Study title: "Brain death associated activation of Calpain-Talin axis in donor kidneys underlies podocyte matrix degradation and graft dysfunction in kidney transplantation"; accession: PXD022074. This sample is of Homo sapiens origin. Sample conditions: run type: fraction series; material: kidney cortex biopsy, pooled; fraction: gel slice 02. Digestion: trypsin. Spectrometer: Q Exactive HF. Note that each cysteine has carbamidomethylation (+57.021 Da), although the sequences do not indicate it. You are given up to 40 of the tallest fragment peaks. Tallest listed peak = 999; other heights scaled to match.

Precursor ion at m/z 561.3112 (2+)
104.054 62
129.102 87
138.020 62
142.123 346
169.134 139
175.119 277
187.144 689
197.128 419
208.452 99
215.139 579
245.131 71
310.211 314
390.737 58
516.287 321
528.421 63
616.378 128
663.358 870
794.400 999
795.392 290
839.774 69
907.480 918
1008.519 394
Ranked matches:
  ITLMFNNLR (99%)
Explained intensity: 81%
From protein: Cubilin (CUBN, O60494)
Protein positions: 2490-2498
Protein's organism: Homo sapiens
Neutral mass: 1120.608 Da
Residues the ladder does not order: N6-L8
Fragment annotation: 794.400: y(6)+ | 907.480: y(7)+ | 663.358: y(5)+ | 187.144: a(2)+ | 215.139: b(2)+ | 197.128: b(2)-H2O+ | 1008.519: y(8)+ | 516.287: y(4)+ | 310.211: b(3)-H2O+ | 175.119: y(1)+ | 245.131: int LM | 104.054: immonium M